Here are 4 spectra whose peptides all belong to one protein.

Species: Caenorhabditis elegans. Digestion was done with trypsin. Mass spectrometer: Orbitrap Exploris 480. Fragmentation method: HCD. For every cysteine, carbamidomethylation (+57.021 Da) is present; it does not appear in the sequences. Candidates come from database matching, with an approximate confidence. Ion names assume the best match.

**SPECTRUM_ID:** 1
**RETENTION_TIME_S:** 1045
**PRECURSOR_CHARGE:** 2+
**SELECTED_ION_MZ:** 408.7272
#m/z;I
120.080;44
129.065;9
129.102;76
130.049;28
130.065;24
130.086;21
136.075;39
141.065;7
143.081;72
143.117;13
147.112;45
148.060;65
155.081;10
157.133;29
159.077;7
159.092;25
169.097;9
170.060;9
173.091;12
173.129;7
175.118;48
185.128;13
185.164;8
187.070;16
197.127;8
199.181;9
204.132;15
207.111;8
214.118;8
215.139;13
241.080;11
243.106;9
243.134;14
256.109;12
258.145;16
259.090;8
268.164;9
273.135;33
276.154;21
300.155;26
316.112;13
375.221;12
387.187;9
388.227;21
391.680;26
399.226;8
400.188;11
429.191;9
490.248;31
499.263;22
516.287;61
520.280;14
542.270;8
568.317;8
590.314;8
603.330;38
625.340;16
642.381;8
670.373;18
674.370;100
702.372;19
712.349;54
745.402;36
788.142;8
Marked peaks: y1 +K 147.11; y2 +E 276.15; y3 +V 375.22; y4 +D 490.25; y5 +L 603.33; y6 +A 674.37; y7 +A 745.40; b2 +AA 143.08; b3 +A 214.12; y1-H2O 129.10; y1-NH3 130.09; y2-H2O 258.15; int ALD 300.16
Leading candidate: AAALDVEK
ID confidence: 99%
Also possible: nothing close

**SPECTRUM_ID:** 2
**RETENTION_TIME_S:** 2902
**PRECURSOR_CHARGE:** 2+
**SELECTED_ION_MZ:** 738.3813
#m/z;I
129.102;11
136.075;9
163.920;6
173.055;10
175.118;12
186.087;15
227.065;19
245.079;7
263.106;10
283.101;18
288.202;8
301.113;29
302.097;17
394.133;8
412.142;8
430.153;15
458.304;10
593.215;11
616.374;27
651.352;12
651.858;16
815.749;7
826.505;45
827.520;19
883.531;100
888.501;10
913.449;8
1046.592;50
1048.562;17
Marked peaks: y1 +R 175.12; y2 +I 288.20; y4 +GI 458.30; y6 +SA 616.37; y8 +PI 826.51; y9 +G 883.53; y10 +Y 1046.59; b3 +(+42.01)-SDG 302.10; b4 +Q 430.15; b5 +Y 593.22; b2-H2O 227.07; b4-H2O 412.14; int DG 173.06; int GQ 186.09; int DGQ 301.11; Y immonium 136.08
Leading candidate: (+42.01)-SDGQYGPISAGIIR
ID confidence: 99%
Also possible: nothing close

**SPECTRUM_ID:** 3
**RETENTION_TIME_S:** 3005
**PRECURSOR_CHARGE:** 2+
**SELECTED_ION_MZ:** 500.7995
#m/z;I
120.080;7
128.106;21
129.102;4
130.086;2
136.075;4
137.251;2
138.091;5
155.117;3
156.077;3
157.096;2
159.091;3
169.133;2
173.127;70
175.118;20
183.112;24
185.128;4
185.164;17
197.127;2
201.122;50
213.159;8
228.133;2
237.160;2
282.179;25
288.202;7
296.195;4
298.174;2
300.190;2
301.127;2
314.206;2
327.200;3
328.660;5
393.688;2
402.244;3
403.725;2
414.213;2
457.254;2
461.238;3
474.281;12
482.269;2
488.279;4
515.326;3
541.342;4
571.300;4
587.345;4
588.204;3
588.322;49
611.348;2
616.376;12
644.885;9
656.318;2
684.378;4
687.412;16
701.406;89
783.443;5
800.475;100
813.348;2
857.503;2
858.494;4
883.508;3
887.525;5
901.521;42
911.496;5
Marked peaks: y1 +R 175.12; y2 +I 288.20; y3 +W 474.28; y4 +N 588.32; y5 +L 701.41; y6 +V 800.48; y7 +T 901.52; b2 +VT 201.12; b3 +V 300.19; y3-NH3 457.25; y4-NH3 571.30; y5-NH3 684.38; y6-NH3 783.44; y7-H2O 883.51; b2-H2O 183.11; b3-H2O 282.18; a2 173.13; int VL-CO 185.16; int VL 213.16; int LN 228.13; int TVL-H2O 296.20; int NW 301.13; int TVL 314.21; int VLN 327.20; int LNW 414.21; W immonium 159.09
Leading candidate: VTVLNWIR
ID confidence: 99%
Also possible: nothing close

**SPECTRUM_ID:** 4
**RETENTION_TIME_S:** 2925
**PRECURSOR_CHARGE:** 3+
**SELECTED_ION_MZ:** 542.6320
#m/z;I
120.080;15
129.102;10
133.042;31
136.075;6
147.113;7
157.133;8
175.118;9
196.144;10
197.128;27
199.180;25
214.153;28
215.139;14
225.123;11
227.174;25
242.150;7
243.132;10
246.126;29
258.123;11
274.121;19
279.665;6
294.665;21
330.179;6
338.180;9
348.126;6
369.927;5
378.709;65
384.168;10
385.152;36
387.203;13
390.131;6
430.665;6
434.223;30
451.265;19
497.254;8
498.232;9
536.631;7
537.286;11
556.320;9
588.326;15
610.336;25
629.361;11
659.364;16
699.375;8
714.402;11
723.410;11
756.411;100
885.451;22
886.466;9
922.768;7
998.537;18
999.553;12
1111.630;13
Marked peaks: y1 +R 175.12; y2 +Y 338.18; y3 +I 451.27; y4 +H 588.33; y4^2+ 294.67; y5 +A 659.36; y5^2+ 330.18; y6 +P 756.41; y6^2+ 378.71; y7 +E 885.45; y8 +L 998.54; y9 +L 1111.63; y9^2+ 556.32; b2 +QL 242.15; y7-H2O^2+ 434.22; b2-NH3 225.12; b3-H2O 384.17; b3-NH3 385.15; b4-H2O 497.25; b4-NH3 498.23; b5-H2O 610.34; b6-H2O 723.41; a2 214.15; parent-H2O^3+ 536.63; int LL-CO 199.18; int LE-CO 215.14; int LL 227.17; int LE 243.13; int LC-CO 246.13; int LC 274.12; int LCL 387.20; C(cam) immonium 133.04; Y immonium 136.08
Leading candidate: QLCLLLEPAHIYR
ID confidence: 99%
Also possible: nothing close

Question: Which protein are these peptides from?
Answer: Protein VAC14 homolog (vacl-14, Q21225).

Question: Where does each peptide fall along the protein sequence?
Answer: SDGQYGPISAGIIR (2-15), AAALDVEK (27-34), VTVLNWIR (359-366), QLCLLLEPAHIYR (469-481).

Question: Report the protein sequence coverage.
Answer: Residues covered: 43; residues in the protein: 694; coverage: 6%.